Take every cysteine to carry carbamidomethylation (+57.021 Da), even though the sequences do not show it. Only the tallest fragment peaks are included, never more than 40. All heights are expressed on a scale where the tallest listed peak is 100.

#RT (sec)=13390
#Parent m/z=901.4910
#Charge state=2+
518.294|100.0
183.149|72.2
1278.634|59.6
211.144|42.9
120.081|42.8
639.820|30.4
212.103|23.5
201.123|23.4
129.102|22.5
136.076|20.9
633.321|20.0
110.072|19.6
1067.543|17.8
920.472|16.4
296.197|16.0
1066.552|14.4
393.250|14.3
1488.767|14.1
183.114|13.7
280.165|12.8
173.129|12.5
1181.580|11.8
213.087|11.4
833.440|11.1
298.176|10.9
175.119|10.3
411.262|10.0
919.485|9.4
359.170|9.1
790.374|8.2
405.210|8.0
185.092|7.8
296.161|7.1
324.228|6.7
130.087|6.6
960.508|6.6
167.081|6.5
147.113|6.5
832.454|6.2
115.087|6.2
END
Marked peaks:
y3 +RET: 405.210
y4 +L: 518.294
y5 +N[Deamidated]: 633.321
y7 +SL: 833.440
y8 +S: 920.472
y9 +F: 1067.543
y10 +N: 1181.580
y11 +P: 1278.634
y11++: 639.820
y13 +PL: 1488.767
b2 +IS: 201.123
b4 +LP: 411.262
b2-H2O: 183.114
b3-H2O: 296.197
b4-H2O: 393.250
a2: 173.129
int LP-CO: 183.149
int LP: 211.144
int PN: 212.103
int SLP-H2O: 280.165
int SLP: 298.176
int LPL: 324.228
int PNF: 359.170
immonium F: 120.081
Plausible peptides:
1. ISLPLPNFSSLN[Deamidated]LRET (prob. 0.98)
PTMs: deamidation on N12 | Chemical formula: C81H132N20O26 | Mass error: +2.9 ppm | Share of listed intensity explained: 78% | Taxon: Homo sapiens | Observed mass: 1800.967 Da

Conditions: The sample was prepared from Homo sapiens. Experimental condition: material: peripheral blood mononuclear cells; treatment: untreated control; extract: nuclear proteins; method: Q Exactive LC-MS/MS. Precursors were fragmented using HCD.